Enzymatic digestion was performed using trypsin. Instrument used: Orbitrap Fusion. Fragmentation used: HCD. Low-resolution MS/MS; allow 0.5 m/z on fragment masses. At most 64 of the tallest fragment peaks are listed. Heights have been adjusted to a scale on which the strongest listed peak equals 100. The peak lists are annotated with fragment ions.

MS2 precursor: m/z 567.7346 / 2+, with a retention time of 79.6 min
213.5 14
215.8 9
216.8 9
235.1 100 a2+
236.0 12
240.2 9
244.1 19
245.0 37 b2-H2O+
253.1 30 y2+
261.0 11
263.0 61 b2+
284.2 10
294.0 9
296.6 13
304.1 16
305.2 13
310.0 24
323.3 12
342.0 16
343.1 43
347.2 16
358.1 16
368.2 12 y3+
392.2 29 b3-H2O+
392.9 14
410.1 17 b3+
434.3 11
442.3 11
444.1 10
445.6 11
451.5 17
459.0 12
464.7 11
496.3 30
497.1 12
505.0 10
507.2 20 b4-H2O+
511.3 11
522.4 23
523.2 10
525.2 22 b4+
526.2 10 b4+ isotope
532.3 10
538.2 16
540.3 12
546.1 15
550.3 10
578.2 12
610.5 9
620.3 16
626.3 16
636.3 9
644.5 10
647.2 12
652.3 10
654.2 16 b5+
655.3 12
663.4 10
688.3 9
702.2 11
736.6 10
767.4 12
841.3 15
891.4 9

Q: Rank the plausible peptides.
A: DFFDEIDAY (prob. 99%)

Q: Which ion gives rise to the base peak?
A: The ion at m/z 235.1 is a2+, corresponding to the first 2 residues (DF), charge 1+, minus CO.

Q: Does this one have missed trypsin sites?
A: The peptide contains none.

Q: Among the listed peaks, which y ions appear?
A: y2 and y3.

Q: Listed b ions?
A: b2, b3, b4 and b5.